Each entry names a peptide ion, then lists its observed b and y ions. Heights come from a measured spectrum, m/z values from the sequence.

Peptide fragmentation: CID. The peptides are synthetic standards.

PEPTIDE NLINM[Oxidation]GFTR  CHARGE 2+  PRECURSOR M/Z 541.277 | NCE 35
175.119 36 y1
228.134 200 b2
276.167 112 y2
314.150 21 y5^2
341.218 370 b3
371.171 29 y6^2
423.235 47 y3
427.713 190 y7^2
455.261 33 b4
480.257 152 y4
484.255 171 y8^2
602.297 67 b5
627.292 98 y5
659.318 34 b6
741.335 999 y6
806.387 47 b7
854.419 756 y7
907.434 29 b8
967.503 13 y8

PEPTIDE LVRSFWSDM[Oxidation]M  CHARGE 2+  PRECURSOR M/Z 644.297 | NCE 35
213.160 33 b2
297.094 260 y2
302.184 5 b5^2
369.261 184 b3
395.224 12 b6^2
412.121 116 y3
456.293 57 b4
496.253 77 b8^2
499.153 417 y4
538.220 96 y8^2
569.771 142 b9^2
603.361 402 b5
685.232 293 y5
789.441 999 b6
832.300 41 y6
876.473 354 b7
919.332 177 y7
991.500 450 b8
1075.434 197 y8
1138.535 19 b9
1174.502 10 y9

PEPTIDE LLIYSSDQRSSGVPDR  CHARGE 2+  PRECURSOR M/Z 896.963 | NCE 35
290.146 9 y2
340.259 29 b3
387.199 183 y3
437.230 12 y8^2
486.267 33 y4
501.260 999 y9^2
503.323 21 b4
543.289 67 y5
558.773 25 y10^2
582.306 5 b10^2
590.355 19 b5
602.289 19 y11^2
630.321 90 y6
645.805 39 y12^2
654.333 6 b12^2
677.387 7 b6
703.867 6 b13^2
717.353 232 y7
727.337 43 y13^2
752.394 4 b14^2
783.879 71 y14^2
792.414 127 b7
840.421 37 y15^2
873.454 41 y8
920.472 11 b8
1001.512 270 y9
1076.573 103 b9
1116.539 27 y10
1163.605 39 b10
1203.571 6 y11
1250.638 41 b11
1290.603 20 y12
1307.659 36 b12
1406.727 306 b13
1453.667 6 y13
1503.780 7 b14
1566.751 2 y14
1618.807 623 b15
1679.835 1 y15

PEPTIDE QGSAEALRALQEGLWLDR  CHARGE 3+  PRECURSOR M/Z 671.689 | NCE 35
273.119 20 b3
290.146 106 y2
295.158 40 y4^2
344.156 26 b4
351.700 42 y5^2
380.211 9 y6^2
403.230 286 y3
407.214 9 b8^2
442.733 55 b9^2
444.732 34 y7^2
473.199 43 b5
499.275 148 b10^2
508.762 127 y8^2
544.236 37 b6
563.304 124 b11^2
565.304 76 y9^2
589.309 999 y4
600.822 88 y10^2
627.826 197 b12^2
656.336 269 b13^2
657.320 154 b7
678.873 127 y11^2
702.393 221 y5
712.878 207 b14^2
735.415 324 y12^2
759.415 521 y6
770.933 852 y13^2
805.918 118 b15^2
813.421 59 b8
835.455 415 y14^2
862.460 108 b16^2
870.973 284 y15^2
884.458 50 b9
888.457 444 y7
914.489 828 y16^2
919.973 66 b17^2
943.000 151 y17^2
997.543 48 b10
1016.516 425 y8
1125.601 21 b11
1129.600 79 y9
1200.637 25 y10
1254.644 11 b12
1424.749 10 b14

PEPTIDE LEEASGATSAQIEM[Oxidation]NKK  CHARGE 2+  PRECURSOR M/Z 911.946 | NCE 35
275.208 25 y2
372.177 139 b3
389.251 65 y3
443.214 98 b4
530.246 65 b5
532.774 3 y9^2
536.286 252 y4
583.298 110 y10^2
587.267 58 b6
618.816 42 y11^2
647.327 238 y12^2
658.304 192 b7
665.329 514 y5
690.843 441 y13^2
726.362 618 y14^2
759.352 302 b8
778.413 386 y6
790.883 999 y15^2
838.893 41 b16^2
846.384 114 b9
855.404 189 y16^2
906.471 2 y7
917.421 38 b10
977.508 435 y8
1045.480 126 b11
1064.541 692 y9
1158.564 173 b12
1165.588 849 y10
1236.625 258 y11
1287.606 136 b13
1293.647 553 y12
1380.679 352 y13
1434.642 58 b14
1451.716 77 y14
1548.685 29 b15
1580.758 29 y15
1676.780 61 b16